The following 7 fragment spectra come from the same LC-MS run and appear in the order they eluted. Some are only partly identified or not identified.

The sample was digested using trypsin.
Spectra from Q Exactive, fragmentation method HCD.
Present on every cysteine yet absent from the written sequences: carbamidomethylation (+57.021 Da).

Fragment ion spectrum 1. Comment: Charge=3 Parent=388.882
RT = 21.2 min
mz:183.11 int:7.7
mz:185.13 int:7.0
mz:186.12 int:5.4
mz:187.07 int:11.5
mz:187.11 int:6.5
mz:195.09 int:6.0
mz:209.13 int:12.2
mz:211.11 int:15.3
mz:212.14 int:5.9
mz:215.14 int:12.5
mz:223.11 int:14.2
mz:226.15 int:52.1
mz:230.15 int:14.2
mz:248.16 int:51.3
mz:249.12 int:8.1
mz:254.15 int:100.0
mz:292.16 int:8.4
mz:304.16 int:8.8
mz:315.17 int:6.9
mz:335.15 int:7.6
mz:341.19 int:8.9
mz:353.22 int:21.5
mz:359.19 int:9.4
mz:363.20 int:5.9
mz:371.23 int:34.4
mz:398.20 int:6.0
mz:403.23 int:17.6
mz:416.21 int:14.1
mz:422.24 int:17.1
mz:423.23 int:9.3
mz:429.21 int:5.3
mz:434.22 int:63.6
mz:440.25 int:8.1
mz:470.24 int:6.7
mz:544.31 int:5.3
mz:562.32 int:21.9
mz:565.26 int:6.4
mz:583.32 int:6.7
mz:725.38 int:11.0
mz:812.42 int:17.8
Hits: {"(+26)-VQVSYKGETK": 0.90}
Peak labels: 248.16 = y2 +TK | 434.22 = y4 +GE | 562.32 = y5 +K | 725.38 = y6 +Y | 363.20 = y6^2 | 812.42 = y7 +S | 254.15 = b2 +(+26)-VQ | 353.22 = b3 +V | 440.25 = b4 +S | 230.15 = y2-H2O | 359.19 = y3-H2O | 416.21 = y4-H2O | 544.31 = y5-H2O | 422.24 = b4-H2O | 423.23 = b4-NH3 | 226.15 = a2 | 186.12 = internal KG | 187.07 = internal GE | 187.11 = internal VS | 292.16 = internal YK | 315.17 = internal QVS

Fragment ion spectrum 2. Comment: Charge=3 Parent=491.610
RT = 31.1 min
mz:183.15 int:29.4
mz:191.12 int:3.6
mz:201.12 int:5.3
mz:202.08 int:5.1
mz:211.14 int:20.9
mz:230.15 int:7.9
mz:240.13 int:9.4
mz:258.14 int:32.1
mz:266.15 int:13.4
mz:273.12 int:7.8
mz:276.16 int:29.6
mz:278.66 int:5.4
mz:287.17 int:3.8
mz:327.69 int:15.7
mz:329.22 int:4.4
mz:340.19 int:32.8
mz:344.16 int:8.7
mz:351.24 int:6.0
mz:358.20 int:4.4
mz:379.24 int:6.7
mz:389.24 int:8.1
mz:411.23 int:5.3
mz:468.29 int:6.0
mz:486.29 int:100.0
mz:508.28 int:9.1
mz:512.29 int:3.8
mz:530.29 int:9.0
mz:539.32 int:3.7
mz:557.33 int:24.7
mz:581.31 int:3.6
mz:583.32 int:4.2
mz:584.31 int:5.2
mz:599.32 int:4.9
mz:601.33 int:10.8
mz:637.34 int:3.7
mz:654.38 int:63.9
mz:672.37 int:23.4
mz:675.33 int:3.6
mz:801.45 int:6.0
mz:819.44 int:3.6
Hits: {"AAASNRAARAAAAAAR isolated at M+3": 0.60, "PLASGIRSSSQPAAK isolated at M+3": 0.15}
Peak labels for the first candidate: 601.33 = y7 | 584.31 = y7-NH3

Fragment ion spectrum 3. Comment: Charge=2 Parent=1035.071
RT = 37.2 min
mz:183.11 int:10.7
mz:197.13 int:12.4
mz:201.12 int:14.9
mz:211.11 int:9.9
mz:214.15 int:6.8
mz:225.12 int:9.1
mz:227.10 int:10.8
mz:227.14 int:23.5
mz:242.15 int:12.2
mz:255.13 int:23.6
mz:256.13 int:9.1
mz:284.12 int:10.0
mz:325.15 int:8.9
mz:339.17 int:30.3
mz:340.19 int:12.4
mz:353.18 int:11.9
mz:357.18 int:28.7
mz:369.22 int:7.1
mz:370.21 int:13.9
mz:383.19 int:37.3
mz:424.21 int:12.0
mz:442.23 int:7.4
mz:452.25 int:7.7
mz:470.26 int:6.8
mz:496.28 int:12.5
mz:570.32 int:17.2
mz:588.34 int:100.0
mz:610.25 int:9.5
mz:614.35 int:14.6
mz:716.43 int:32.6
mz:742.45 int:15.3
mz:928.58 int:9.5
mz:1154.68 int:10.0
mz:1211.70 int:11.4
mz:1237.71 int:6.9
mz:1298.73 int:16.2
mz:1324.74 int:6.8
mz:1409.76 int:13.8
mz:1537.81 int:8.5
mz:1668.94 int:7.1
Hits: {"QQLNPSEISEIIKGRIDK isolated at M+1": 0.25, "LQAEISQAARKTGIHTSTR isolated at M+1": 0.20, "QQLN(deam)PSEISEIIKGRIDK": 0.05}
Peak labels for the first candidate: 588.34 = y5 | 716.43 = y6 +K | 370.21 = b3 +QQL | 1537.81 = b14 | 353.18 = b3-NH3

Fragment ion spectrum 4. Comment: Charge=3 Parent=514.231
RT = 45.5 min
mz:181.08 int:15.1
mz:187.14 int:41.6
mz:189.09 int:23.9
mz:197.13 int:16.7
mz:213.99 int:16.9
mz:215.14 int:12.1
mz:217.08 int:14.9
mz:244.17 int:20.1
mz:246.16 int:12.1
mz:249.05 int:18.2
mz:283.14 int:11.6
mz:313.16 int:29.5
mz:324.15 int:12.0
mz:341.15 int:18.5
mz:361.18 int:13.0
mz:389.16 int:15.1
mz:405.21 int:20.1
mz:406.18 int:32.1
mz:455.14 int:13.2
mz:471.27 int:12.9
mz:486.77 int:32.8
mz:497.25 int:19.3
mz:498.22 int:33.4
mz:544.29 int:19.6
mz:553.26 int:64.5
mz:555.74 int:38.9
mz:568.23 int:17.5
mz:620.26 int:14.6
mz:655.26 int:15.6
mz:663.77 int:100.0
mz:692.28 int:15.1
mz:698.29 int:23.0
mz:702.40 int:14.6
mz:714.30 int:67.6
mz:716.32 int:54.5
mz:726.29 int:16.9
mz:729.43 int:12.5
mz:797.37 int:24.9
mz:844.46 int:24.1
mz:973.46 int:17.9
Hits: {"LTSEDSAVYFCAR plus a sodium ion in place of a proton (+21.982 Da), site not determined": 0.90}
Peak labels: 246.16 = y2 +AR | 406.18 = y3 +C | 553.26 = y4 +F | 716.32 = y5 +Y | 973.46 = y8 +SAV | 555.74 = y9^2 +D(na) | 620.26 = y10^2 +E | 663.77 = y11^2 +S | 714.30 = y12^2 +T | 215.14 = b2 +LT | 568.23 = b5 +SED(na) | 655.26 = b6 +S | 726.29 = b7 +A | 389.16 = y3-NH3 | 197.13 = b2-H2O | 187.14 = a2 | 189.09 = internal TS | 217.08 = internal SE | 455.14 = internal TSED(na)

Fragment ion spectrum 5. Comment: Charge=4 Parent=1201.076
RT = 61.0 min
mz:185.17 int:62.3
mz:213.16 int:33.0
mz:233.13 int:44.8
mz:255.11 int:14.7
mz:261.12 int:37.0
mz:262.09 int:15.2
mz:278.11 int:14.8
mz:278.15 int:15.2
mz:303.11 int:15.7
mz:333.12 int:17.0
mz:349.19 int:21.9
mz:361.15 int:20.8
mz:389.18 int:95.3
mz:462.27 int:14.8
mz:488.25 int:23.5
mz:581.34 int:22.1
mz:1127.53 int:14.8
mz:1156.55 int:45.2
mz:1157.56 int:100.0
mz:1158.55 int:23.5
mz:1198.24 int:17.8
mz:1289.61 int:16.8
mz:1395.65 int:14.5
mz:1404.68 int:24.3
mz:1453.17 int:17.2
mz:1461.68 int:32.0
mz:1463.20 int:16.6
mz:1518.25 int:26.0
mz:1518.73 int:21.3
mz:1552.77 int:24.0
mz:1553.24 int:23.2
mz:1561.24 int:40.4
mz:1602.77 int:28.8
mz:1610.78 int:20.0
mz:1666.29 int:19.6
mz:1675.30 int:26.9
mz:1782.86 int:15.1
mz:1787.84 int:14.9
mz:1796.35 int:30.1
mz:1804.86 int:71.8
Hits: unknown

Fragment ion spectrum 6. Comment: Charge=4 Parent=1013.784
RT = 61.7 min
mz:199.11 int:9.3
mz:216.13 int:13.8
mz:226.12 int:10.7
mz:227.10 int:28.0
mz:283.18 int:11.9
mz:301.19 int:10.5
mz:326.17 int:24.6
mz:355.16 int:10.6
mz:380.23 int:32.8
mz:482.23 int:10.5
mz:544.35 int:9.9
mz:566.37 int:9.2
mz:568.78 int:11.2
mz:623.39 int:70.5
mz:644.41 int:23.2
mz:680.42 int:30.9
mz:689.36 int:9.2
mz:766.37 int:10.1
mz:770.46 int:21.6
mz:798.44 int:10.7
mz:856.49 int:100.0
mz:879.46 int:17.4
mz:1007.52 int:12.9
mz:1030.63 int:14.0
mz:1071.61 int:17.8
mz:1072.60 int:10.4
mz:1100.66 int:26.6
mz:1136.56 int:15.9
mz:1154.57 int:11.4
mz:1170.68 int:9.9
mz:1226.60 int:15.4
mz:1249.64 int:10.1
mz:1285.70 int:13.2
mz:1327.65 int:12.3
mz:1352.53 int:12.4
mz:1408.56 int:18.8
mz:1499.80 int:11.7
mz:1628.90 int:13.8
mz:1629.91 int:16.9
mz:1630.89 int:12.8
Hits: {"KLHEEEIQELQAQIQEQHVQIDVDVSKPDLTAALR isolated at M+1": 0.65, "KLHEEEIQELQAQIQEQ(deam)HVQIDVDVSKPDLTAALR": 0.05, "KLHEEEIQELQAQ(deam)IQEQHVQIDVDVSKPDLTAALR": 0.05, "KLHEEEIQELQAQIQ(deam)EQHVQIDVDVSKPDLTAALR": 0.05}
Peak labels for the first candidate: 644.41 = y6 | 856.49 = y8 +PD | 1071.61 = y10 +SK | 1170.68 = y11 +V | 1285.70 = y12 +D | 1499.80 = y14 +DV | 766.37 = b6 | 879.46 = b7 +I | 1007.52 = b8 +Q | 1136.56 = b9 +E | 568.78 = b9^2 | 1249.64 = b10 +L | 689.36 = b11^2 +Q | 798.44 = y15-NH3^2 | 326.17 = internal PDL

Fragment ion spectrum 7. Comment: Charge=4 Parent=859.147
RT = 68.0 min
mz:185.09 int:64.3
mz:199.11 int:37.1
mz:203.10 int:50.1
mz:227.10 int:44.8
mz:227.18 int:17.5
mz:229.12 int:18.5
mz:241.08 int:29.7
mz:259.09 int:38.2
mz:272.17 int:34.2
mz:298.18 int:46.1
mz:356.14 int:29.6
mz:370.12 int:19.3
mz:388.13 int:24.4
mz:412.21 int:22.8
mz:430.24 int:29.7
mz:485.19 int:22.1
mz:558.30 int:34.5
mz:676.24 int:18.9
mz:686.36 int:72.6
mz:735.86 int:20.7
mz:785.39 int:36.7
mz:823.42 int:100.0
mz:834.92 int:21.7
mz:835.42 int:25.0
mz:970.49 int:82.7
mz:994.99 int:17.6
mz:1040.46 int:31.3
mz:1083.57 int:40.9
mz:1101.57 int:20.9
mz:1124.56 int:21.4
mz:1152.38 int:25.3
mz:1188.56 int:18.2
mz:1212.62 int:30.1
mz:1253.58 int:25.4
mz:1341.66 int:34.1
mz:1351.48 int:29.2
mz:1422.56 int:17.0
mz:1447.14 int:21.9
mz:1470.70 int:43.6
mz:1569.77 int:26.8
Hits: {"TTIPEEEEEEEEAAGVVVEEELFHQQGTPR + a sodium ion in place of a proton (+21.982 Da) (site open)": 0.40}
Peak labels: 272.17 = y2 +PR | 430.24 = y4 +GT | 558.30 = y5 +Q | 686.36 = y6 +Q | 823.42 = y7 +H | 412.21 = y7^2 | 970.49 = y8 +F | 1083.57 = y9 +L | 1212.62 = y10 +E | 1341.66 = y11 +E | 1470.70 = y12 +E | 735.86 = y12^2 | 1569.77 = y13 +V | 785.39 = y13^2 | 834.92 = y14^2 +V | 1188.56 = y21^2 | 203.10 = b2 +TT | 185.09 = b2-H2O | 298.18 = b3-H2O | 199.11 = internal TP | 227.10 = internal PE | 229.12 = internal VE | 241.08 = internal EE-H2O | 259.09 = internal EE | 356.14 = internal PEE | 370.12 = internal EEE-H2O | 388.13 = internal EEE | 485.19 = internal PEEE | 835.42 = y14^2+i